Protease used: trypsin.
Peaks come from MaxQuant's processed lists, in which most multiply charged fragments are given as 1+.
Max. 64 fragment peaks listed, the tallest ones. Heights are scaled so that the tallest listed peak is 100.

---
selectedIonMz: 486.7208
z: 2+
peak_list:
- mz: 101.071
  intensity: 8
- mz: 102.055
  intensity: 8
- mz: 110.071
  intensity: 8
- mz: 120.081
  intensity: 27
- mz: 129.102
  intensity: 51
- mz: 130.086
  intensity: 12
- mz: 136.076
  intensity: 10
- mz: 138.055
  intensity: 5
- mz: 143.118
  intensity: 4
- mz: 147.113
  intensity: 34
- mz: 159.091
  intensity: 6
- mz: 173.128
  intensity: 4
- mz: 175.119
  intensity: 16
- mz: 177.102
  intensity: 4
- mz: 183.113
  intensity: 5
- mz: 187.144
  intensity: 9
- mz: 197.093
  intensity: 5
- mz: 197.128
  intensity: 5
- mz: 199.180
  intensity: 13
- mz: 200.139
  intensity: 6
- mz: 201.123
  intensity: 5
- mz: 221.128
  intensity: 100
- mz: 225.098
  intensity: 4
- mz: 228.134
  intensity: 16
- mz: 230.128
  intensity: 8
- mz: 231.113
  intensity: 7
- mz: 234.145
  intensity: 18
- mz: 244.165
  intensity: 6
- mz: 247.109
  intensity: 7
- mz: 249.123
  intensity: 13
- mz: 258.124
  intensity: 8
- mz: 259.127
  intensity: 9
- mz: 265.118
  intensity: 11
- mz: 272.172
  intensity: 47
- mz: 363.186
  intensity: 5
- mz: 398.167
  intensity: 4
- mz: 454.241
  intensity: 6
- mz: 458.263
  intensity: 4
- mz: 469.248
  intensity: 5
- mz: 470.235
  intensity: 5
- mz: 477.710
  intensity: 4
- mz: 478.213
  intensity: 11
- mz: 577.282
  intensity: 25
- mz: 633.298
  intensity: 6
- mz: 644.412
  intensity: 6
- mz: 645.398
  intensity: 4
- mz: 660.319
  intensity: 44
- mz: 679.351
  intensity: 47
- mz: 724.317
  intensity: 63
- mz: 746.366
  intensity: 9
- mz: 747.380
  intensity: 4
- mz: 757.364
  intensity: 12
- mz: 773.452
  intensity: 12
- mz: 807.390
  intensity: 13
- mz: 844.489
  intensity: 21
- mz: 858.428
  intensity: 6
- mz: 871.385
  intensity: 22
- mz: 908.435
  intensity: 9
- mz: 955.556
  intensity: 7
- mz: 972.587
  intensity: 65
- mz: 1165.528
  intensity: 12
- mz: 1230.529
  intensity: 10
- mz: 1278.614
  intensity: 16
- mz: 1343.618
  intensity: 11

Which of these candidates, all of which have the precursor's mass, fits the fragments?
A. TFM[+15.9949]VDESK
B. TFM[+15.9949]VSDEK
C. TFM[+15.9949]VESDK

The peptide is TFM[+15.9949]VDESK (A). b and y ion matches: 8 for A, 6 for B and 6 for C.

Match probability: 99%
Labelled peaks: a2+ = 221.13, y6+ = 724.32, y1-H2O+ = 129.10, y6-CH4SO+ = 660.32, y1+ = 147.11, Imm-F = 120.08, y5+ = 577.28, y7+ = 871.39, y2+ = 234.15, b2+ = 249.12, y7-CH4SO+ = 807.39, y1-NH3+ = 130.09, y4+ = 478.21, Imm-E = 102.06, b2-H2O+ = 231.11, y3+ = 363.19, p-H2O++ = 477.71